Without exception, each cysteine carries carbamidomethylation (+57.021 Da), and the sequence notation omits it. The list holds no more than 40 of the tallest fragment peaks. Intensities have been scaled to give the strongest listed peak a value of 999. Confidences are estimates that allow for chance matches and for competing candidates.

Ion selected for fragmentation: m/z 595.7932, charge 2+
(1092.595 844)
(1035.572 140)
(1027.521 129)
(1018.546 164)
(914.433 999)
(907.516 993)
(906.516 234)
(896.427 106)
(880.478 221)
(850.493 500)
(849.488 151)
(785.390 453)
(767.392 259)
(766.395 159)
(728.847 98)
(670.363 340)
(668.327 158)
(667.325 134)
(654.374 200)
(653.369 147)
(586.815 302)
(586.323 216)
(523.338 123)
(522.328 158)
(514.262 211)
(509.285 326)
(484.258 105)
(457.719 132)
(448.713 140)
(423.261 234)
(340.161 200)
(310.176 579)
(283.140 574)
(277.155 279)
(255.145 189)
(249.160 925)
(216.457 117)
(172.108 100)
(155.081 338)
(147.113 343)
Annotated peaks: 670.363 y6, 785.390 y7 +D, 914.433 y8 +E, 457.719 y8++, 1027.521 y9 +L, 514.262 y9++, 277.155 b2 +YL, 509.285 y4-NH3, 896.427 y8-H2O, 448.713 y8-H2O++, 249.160 a2
Candidate peptides:
1. YLEDSGHTLR - strong, 85%
Modified residues: none; Theoretical neutral mass: 1189.5728 Da; Precursor mass error: -0.8 ppm; Matched intensity: 34%; Bond coverage: 4 of 9; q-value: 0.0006; Protein's organism: Bos taurus; Neutral mass: 1189.572 Da; Order not fixed by the main ion series: S5-R10

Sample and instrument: Taxonomy: Bos taurus. Recorded for this sample: material: testes parenchyma. Cleaved with trypsin. Instrument: Q Exactive (fragmentation by HCD).